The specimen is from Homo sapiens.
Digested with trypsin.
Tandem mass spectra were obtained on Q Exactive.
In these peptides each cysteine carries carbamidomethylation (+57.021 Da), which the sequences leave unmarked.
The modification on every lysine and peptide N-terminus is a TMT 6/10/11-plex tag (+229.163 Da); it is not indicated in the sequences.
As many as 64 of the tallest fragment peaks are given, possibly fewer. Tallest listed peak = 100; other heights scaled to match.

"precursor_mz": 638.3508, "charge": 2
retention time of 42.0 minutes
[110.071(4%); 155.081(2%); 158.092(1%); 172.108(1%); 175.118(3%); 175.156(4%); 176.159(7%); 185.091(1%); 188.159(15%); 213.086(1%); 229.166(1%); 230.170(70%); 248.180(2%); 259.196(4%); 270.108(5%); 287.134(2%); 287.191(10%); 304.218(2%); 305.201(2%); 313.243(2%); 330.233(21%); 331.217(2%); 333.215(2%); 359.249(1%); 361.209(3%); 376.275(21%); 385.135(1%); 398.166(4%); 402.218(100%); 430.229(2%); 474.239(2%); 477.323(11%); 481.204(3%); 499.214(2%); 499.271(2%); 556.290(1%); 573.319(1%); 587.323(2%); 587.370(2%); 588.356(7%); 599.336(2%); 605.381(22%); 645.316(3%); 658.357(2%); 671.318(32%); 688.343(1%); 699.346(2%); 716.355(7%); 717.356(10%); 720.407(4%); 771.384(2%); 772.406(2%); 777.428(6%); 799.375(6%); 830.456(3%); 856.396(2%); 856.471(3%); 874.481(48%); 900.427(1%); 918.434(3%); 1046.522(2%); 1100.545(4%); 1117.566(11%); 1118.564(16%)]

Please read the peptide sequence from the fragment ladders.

Precursor record: m/z 638.3508 | charge 2+ | neutral mass 1274.687 Da.

The y-ion series, read from the C-terminus, with a start of 19.018 (water plus a proton):
y1 376.275: +357.257 = K(+229.16)
y2 477.323: +101.048 = T
y3 605.381: +128.058 = Q
y4 720.407: +115.026 = D
y5 777.428: +57.021 = G
y6 874.481: +97.053 = P
From the final y ion to the whole peptide (MH+): 401.21 = a gap that may be D + G, after taking off the terminal +229.16 (this step gives no order)

From the N-terminus, the b series, with one proton (1.007) as its origin:
b1 287.191: +286.184 = G with the terminal +229.16
b2 402.218: +115.027 = D
b3 499.271: +97.053 = P
b4 556.290: +57.019 = G
b5 671.318: +115.028 = D
b6 799.375: +128.057 = Q
b7 900.427: +101.052 = T
Spacing between the final b ion and MH+ minus water: 357.26 = K(+229.16)

matched_peptide = GDPGDQTK; calculated_mass = 1274.687 Da.

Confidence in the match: 0.99
Fragment matches: 155.081 (internal PG); 185.091 (internal DP-CO); 213.086 (internal DP); 230.170 (cleaved tag); 259.196 (a1+); 270.108 (internal DPG); 287.191 (b1+); 359.249 (y1-NH3+); 376.275 (y1+); 385.135 (internal DPGD); 398.166 (internal PGDQ); 402.218 (b2+); 477.323 (y2+); 499.214 (internal PGDQT); 499.271 (b3+); 556.290 (b4+); 587.370 (y3-H2O+); 588.356 (y3-NH3+); 605.381 (y3+); 671.318 (b5+); 720.407 (y4+); 771.384 (a6+); 777.428 (y5+); 799.375 (b6+); 856.471 (y6-H2O+); 874.481 (y6+); 900.427 (b7+)